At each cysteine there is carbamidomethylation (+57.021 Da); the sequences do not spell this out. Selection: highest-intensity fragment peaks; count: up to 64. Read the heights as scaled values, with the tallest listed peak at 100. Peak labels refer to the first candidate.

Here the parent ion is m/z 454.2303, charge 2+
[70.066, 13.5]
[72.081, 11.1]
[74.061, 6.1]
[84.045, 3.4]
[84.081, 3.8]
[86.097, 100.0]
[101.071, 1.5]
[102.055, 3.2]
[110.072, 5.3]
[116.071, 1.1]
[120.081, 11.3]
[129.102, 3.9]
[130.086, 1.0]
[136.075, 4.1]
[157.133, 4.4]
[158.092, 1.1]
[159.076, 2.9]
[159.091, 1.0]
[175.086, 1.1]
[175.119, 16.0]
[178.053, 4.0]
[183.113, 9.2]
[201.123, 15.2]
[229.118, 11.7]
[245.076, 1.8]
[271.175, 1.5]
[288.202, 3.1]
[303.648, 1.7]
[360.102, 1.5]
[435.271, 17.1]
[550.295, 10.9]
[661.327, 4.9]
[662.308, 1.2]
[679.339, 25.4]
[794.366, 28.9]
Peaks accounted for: 84.045 (Imm-E-18); 86.097 (Imm-L/I); 102.055 (Imm-E); 120.081 (Imm-F); 158.092 (y1-17); 175.119 (y1); 201.123 (a2); 229.118 (b2); 245.076 (int(DE)); 271.175 (y2-17); 288.202 (y2); 360.102 (int(DED)); 435.271 (y3); 550.295 (y4); 661.327 (y5-18); 662.308 (y5-17); 679.339 (y5); 794.366 (y6)
Rank 1: LDEDFLR
P(correct): 0.99
Modified residues: none
Molecular formula: C40H62N10O14
Precursor error: +1.5 ppm
Share of listed intensity explained: 77%
Bonds covered: 6 of 6
Protein: Lysine--tRNA ligase (lysS, A0A9R0UE08)
Observed mass: 906.446 Da

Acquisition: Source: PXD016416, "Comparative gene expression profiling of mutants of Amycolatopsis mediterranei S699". In terms of species, the sample is from Amycolatopsis mediterranei S699. Protease used: trypsin. Data were collected on Q Exactive.